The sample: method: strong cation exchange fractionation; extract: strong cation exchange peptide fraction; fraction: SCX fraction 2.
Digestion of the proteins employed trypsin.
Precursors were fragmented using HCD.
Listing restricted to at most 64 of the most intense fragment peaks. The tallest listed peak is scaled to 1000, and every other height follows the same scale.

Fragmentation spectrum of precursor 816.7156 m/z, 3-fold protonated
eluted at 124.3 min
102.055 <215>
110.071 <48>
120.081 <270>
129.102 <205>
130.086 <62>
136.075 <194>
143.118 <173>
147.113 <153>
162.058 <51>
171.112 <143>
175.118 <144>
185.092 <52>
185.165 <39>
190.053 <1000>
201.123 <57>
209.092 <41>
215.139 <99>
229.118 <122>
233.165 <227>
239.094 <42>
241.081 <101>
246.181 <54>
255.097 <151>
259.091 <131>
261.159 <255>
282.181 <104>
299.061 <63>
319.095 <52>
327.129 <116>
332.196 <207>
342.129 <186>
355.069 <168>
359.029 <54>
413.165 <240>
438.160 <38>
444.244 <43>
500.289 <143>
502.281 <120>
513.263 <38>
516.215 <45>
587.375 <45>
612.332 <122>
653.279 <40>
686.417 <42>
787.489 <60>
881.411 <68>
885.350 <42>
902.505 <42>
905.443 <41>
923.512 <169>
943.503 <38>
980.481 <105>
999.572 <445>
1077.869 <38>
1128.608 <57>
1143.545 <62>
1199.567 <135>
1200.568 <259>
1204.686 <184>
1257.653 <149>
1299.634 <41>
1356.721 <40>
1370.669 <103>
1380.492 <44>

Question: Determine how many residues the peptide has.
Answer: Number of residues: 22.

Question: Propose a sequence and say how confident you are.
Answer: [Acetyl]-M[Oxidation]EPNDSTSTAVEEPDSLEVLVK
P(correct): 99%
Alternative assignments: n/a

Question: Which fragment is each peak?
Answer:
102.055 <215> imm(E)
110.071 <48> ?
120.081 <270> ?
129.102 <205> y1-H2O+
130.086 <62> y1-NH3+
136.075 <194> ?
143.118 <173> ?
147.113 <153> y1+
162.058 <51> a1+
171.112 <143> ?
175.118 <144> ?
185.092 <52> ?
185.165 <39> ?
190.053 <1000> b1+
201.123 <57> ?
209.092 <41> ?
215.139 <99> ?
229.118 <122> ?
233.165 <227> ?
239.094 <42> ?
241.081 <101> ?
246.181 <54> y2+
255.097 <151> b2-CH4SO+
259.091 <131> ?
261.159 <255> ?
282.181 <104> ?
299.061 <63> ?
319.095 <52> b2+
327.129 <116> int. PND
332.196 <207> ?
342.129 <186> int. EPD
355.069 <168> ?
359.029 <54> ?
413.165 <240> ?
438.160 <38> ?
444.244 <43> ?
500.289 <143> y9++
502.281 <120> ?
513.263 <38> ?
516.215 <45> ?
587.375 <45> y5+
612.332 <122> ?
653.279 <40> ?
686.417 <42> ?
787.489 <60> y7+
881.411 <68> ?
885.350 <42> ?
902.505 <42> ?
905.443 <41> ?
923.512 <169> ?
943.503 <38> ?
980.481 <105> ?
999.572 <445> y9+
1077.869 <38> ?
1128.608 <57> y10+
1143.545 <62> ?
1199.567 <135> ?
1200.568 <259> ?
1204.686 <184> ?
1257.653 <149> y11+
1299.634 <41> ?
1356.721 <40> y12+
1370.669 <103> ?
1380.492 <44> ?

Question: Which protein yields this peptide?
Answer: Large proline-rich protein BAG6 (BAG6, P46379), residues 1 to 22.

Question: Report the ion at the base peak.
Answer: The peak at m/z 190.053 belongs to b1+, i.e. the first residue (M), charge 1+.